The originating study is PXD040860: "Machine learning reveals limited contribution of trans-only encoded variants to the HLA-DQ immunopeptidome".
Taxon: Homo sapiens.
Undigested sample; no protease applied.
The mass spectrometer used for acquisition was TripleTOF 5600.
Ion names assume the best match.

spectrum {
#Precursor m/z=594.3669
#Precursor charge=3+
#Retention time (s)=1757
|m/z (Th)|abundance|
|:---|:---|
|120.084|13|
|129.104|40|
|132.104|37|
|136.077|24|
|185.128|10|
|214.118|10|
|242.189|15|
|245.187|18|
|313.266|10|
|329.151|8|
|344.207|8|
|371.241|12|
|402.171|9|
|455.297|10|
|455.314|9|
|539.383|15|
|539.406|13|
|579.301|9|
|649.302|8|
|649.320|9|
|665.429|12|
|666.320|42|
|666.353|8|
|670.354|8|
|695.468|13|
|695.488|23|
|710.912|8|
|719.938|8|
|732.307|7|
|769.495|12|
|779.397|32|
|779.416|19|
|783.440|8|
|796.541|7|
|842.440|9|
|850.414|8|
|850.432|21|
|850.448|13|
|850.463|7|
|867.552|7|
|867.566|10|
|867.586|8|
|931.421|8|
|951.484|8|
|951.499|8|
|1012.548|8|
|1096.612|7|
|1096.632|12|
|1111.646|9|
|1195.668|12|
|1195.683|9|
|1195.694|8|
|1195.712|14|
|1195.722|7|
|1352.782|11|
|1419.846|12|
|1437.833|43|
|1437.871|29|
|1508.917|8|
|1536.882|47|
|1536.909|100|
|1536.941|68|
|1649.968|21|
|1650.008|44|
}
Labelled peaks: 132.104 -> y(1); 245.187 -> y(2); 185.128 -> b(2); 539.383 -> b(5); 695.488 -> b(7); 796.541 -> b(8); 867.566 -> b(9); 1096.632 -> b(11); 1195.712 -> b(12); 1437.833 -> b(14); 1536.909 -> b(15); 1650.008 -> b(16); 1419.846 -> b(14)-18; 710.912 -> b(14)-17(2+); 1508.917 -> a(15); 455.297 -> int(KNVI)
Assignment: IALKLGVTANDVKNVII
Match probability: 99%
Competing matches: none in contention
Chemical formula: C81H145N21O23
Monoisotopic mass: 1780.0822 Da
Precursor error: -1.9 ppm
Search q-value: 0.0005
Organism: Homo sapiens
Measured neutral mass: 1780.079 Da